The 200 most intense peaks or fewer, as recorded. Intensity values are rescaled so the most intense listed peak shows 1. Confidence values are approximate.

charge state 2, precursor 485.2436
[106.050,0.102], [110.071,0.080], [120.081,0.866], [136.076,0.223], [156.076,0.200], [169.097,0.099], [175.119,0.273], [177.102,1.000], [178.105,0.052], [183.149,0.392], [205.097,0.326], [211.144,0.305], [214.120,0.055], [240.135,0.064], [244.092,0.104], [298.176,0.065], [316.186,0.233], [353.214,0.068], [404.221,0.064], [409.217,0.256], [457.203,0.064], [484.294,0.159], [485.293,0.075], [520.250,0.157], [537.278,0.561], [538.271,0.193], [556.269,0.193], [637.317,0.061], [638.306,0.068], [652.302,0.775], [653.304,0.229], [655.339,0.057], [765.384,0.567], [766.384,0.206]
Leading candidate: GFLDQYAR - confident
Formula: C44H64N12O13
Monoisotopic mass: 968.4716 Da
Precursor mass error: +1.1 ppm
Explained intensity: 68%
Bonds covered: 5 of 7
Precursor neutral mass: 968.473 Da
Stretches of unproven order: G1-F2, Y6-A7
Peak labels: 175.119 (y1 +R) | 409.217 (y3 +YA) | 537.278 (y4 +Q) | 652.302 (y5 +D) | 765.384 (y6 +L) | 205.097 (b2 +GF) | 520.250 (y4-NH3) | 177.102 (a2) | 244.092 (DQ internal) | 120.081 (immonium F) | 136.076 (immonium Y) | 178.105 (a2 13C) | 653.304 (y5 13C) | 766.384 (y6 13C)

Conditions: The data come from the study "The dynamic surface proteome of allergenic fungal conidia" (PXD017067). Cleaved with trypsin. MS used: Q Exactive.